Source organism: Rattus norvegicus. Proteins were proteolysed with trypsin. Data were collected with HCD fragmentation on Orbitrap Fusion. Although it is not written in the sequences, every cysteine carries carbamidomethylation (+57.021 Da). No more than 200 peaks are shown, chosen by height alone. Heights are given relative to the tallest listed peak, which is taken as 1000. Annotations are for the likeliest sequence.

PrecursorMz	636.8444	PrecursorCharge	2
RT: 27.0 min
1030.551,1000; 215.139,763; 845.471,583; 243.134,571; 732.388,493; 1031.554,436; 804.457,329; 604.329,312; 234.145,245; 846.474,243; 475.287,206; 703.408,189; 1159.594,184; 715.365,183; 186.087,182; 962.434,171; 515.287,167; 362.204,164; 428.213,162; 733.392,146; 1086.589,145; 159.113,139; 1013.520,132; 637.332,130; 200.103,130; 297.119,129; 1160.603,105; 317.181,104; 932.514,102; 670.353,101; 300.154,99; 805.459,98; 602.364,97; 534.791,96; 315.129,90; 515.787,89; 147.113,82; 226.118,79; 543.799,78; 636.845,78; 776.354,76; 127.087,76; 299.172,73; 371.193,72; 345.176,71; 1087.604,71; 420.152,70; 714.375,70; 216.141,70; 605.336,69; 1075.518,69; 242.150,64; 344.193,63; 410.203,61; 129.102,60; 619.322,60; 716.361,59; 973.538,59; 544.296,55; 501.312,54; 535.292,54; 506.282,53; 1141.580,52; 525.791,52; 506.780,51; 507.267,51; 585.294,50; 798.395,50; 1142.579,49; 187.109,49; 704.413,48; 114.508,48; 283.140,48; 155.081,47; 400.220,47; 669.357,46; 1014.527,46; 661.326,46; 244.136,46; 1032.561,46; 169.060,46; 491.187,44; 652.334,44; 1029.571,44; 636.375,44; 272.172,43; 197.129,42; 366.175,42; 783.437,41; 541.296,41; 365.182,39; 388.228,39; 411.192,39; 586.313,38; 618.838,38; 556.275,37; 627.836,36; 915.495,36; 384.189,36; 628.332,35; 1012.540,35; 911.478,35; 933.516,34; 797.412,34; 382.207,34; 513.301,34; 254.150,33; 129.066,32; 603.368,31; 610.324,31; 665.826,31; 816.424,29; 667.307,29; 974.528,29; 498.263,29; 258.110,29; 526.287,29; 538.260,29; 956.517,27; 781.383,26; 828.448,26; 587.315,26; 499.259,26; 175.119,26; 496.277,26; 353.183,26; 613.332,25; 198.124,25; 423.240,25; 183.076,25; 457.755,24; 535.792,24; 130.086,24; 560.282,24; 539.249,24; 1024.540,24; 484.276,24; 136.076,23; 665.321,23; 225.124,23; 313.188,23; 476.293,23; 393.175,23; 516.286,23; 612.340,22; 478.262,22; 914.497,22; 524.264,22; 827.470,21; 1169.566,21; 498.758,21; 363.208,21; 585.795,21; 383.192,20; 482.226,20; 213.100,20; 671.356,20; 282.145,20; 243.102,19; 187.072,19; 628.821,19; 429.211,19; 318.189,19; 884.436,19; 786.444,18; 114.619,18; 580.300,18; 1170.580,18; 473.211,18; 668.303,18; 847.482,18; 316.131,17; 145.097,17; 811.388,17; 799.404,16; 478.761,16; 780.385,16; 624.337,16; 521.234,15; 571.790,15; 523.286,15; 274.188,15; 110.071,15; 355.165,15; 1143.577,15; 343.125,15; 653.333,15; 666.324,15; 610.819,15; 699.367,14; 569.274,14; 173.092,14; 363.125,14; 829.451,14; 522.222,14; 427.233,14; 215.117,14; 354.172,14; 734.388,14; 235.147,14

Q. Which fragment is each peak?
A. 147.11 (y1 +K), 234.15 (y2 +S), 362.20 (y3 +Q), 475.29 (y4 +L), 604.33 (y5 +E), 732.39 (y6 +Q), 845.47 (y7 +L), 423.24 (y7²⁺), 973.54 (y8 +Q), 1030.55 (y9 +G), 1159.59 (y10 +E), 580.30 (y10²⁺), 243.13 (b2 +LE), 300.15 (b3 +G), 428.21 (b4 +Q), 541.30 (b5 +L), 669.36 (b6 +Q), 798.40 (b7 +E), 911.48 (b8 +L), 129.10 (y1-H2O), 130.09 (y1-NH3), 344.19 (y3-H2O), 345.18 (y3-NH3), 586.31 (y5-H2O), 714.38 (y6-H2O), 715.37 (y6-NH3), 828.45 (y7-NH3), 478.26 (y8-H2O²⁺), 1012.54 (y9-H2O), 1013.52 (y9-NH3), 507.27 (y9-NH3²⁺), 1141.58 (y10-H2O), 571.79 (y10-NH3²⁺), 225.12 (b2-H2O), 282.15 (b3-H2O), 410.20 (b4-H2O), 523.29 (b5-H2O), 652.33 (b6-NH3), 780.39 (b7-H2O), 215.14 (a2), 400.22 (a4), 513.30 (a5), 627.84 (parent-H2O²⁺), 636.85 (parent²⁺), 169.06 (internal EG-H2O), 186.09 (internal GQ), 187.07 (internal EG), 242.15 (internal QL), 258.11 (internal QE), 297.12 (internal EGQ-H2O), 299.17 (internal GQL), 315.13 (internal EGQ), 353.18 (internal LQE-H2O), 371.19 (internal LQE), 484.28 (internal LQEL), 216.14 (a2 13C), 235.15 (y2 13C), 244.14 (b2 13C), 316.13 (internal EGQ 13C), 363.21 (y3 13C), 476.29 (y4 13C), 478.76 (y8-H2O²⁺ 13C), 587.32 (y5-H2O 13C), 605.34 (y5 13C), 628.33 (parent-H2O²⁺ 13C), 653.33 (b6-NH3 13C), 733.39 (y6 13C), 799.40 (b7 13C), 829.45 (y7-NH3 13C), 846.47 (y7 13C), 847.48 (y7 13C2), 1014.53 (y9-NH3 13C), 1031.55 (y9 13C), 1032.56 (y9 13C2), 1142.58 (y10-H2O 13C), 1143.58 (y10-H2O 13C2), 1160.60 (y10 13C)

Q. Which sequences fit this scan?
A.
- LEGQLQELQSK	99%

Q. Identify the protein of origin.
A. Myosin heavy chain 11 (Myh11, A0A8I5ZNN9), residues 1264 to 1274.

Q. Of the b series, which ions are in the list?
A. b2, b3, b4, b5, b6, b7 and b8.

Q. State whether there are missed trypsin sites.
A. Missed cleavages: none.